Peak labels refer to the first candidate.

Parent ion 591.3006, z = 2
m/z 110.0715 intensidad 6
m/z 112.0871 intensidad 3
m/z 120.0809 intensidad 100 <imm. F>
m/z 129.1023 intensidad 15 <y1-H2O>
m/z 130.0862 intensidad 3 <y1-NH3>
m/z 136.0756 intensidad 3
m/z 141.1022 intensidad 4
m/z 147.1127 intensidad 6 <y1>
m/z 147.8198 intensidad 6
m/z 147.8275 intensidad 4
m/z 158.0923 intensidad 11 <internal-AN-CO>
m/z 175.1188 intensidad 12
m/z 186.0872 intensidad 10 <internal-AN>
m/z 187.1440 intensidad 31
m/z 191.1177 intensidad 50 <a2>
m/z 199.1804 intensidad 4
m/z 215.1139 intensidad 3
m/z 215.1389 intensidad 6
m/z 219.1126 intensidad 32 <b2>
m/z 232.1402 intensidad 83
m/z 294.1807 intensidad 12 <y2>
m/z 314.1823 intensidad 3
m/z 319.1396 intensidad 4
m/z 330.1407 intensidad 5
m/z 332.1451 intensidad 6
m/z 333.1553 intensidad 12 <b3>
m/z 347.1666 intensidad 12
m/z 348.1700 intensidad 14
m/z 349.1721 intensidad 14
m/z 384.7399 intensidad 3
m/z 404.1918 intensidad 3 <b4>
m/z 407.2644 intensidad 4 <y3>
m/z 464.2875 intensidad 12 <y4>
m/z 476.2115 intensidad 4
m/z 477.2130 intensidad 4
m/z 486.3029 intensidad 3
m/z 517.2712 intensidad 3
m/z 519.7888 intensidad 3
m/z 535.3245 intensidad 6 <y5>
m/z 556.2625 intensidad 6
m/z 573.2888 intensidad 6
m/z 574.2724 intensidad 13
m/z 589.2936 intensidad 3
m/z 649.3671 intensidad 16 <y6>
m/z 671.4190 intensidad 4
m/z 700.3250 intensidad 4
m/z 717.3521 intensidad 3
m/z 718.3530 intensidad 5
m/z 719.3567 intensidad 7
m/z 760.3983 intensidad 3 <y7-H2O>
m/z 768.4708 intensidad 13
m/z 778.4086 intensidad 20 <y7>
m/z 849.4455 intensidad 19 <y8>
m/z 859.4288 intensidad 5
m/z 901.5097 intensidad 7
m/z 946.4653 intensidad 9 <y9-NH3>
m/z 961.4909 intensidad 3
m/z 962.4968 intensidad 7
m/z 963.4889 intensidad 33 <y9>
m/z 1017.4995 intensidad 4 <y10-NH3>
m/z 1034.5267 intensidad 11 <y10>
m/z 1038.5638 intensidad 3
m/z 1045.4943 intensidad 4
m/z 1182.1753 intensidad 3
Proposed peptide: FANAENAGLFK (secure)
PTMs: none
Molecular formula: C54H80N14O16
Mass error: -0.9 ppm
Matched intensity: 54%
Bonds covered: 10 of 10
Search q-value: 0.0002
Source protein: Ran-specific gtpase-activating protein (A0A0F7SY04)
Species: Phaffia rhodozyma
Precursor neutral mass: 1180.587 Da

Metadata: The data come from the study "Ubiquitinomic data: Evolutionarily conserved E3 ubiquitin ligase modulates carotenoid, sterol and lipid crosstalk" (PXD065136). Sample organism: Phaffia rhodozyma. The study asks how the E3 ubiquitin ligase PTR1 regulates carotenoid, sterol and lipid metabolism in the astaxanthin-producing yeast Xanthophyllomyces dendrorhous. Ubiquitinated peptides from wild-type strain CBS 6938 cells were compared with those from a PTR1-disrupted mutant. Conditions of this sample: strain: CBS 6938; genotype: wild type; material: cells; time: 12 h culture; extract: K-ε-GG ubiquitin remnant peptide enrichment. Proteins were digested with trypsin. Note that the data were acquired on Q Exactive HF-X with HCD fragmentation.